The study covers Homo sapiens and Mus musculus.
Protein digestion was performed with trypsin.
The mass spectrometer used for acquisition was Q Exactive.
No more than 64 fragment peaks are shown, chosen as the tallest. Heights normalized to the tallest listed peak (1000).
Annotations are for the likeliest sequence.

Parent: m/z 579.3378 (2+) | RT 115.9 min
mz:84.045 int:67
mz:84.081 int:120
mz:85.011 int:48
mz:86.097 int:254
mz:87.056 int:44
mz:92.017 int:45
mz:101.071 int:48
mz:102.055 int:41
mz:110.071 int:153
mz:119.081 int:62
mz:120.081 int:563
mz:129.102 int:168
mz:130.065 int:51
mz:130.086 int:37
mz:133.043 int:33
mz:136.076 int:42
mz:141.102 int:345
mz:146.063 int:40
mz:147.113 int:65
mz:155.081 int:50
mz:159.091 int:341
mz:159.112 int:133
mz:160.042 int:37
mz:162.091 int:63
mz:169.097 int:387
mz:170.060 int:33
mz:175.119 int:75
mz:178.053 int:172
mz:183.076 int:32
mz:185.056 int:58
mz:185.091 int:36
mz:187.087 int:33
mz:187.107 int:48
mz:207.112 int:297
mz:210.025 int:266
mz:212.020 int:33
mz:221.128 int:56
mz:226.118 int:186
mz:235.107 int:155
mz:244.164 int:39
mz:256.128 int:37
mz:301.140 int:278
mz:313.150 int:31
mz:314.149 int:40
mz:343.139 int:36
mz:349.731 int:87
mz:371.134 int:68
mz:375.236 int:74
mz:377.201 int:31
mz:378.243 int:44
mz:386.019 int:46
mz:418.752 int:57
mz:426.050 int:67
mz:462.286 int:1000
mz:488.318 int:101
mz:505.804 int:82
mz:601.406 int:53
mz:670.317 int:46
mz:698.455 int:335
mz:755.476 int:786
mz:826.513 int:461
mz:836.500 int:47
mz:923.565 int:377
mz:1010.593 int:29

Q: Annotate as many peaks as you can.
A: y9 2+ 462.286; y7 755.476; immonium F 120.081; y8 826.513; internal PA 169.097; y9 923.565; internal PA-CO 141.102; y6 698.455; a2 207.112; immonium L/I 86.097; internal PAG 226.118; b2 235.107; y4 488.318; y6 2+ 349.731; y10 2+ 505.804; y1 175.119; y3 375.236; y5 601.406; internal GP 155.081; y7 2+ 378.243; b3-H2O 314.149; internal SPA 256.128; internal SP 185.091; internal SPAG 313.150; y10 1010.593

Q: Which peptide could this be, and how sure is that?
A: FSPAGPILSIR
Estimated confidence: very high, 99%

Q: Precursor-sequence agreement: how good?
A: The mass error is +0.5 ppm, as the calculated m/z is 579.3375.

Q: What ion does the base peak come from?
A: The m/z 462.286 peak is y9 2+, meaning the last 9 residues (PAGPILSIR), charge 2+.